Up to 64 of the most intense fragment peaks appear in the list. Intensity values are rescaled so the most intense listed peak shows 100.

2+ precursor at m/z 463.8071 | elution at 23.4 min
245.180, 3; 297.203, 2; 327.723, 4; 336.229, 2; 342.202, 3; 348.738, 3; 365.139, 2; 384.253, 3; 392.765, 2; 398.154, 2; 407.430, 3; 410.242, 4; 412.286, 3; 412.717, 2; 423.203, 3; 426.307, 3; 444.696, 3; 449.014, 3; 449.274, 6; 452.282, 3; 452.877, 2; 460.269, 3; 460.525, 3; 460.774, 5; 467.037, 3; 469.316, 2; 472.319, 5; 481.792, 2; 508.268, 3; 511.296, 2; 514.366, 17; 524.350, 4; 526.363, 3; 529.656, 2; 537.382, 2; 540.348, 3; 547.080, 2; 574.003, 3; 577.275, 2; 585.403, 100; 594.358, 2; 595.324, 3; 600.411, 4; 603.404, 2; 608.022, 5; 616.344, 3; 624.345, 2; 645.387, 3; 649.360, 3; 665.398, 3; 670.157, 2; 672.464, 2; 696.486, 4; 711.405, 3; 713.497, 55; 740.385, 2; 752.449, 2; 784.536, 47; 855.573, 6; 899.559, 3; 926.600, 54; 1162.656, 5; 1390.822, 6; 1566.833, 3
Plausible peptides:
1) AAAKALRIL, 99%
Modified residues: none
Elemental formula: C42H79N13O10
Calculated monoisotopic mass: 925.6073 Da
Precursor mass error: -8.2 ppm
Matched intensity: 67%
Bonds covered: 6 of 8
Precursor neutral mass: 925.600 Da
Ions assigned: 245.180 -> y2, 342.202 -> b4, 348.738 -> y6-NH3++, 384.253 -> y3-NH3, 392.765 -> y7++, 469.316 -> int(KALR), 514.366 -> y4, 585.403 -> y5, 665.398 -> b7-NH3, 696.486 -> y6-NH3, 713.497 -> y6, 784.536 -> y7, 855.573 -> y8, 926.600 -> precursor

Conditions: This one is from Homo sapiens. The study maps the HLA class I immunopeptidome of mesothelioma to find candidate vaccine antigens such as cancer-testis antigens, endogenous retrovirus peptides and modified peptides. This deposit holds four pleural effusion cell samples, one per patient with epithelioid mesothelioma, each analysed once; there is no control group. Sample details: material: pleural effusion cells; clinical group: epithelioid malignant pleural mesothelioma; extract: HLA class I peptides (W6/32 immunoprecipitation). Peptides analyzed as is, no protease digest. Acquired on Bruker Daltonics timsTOF series.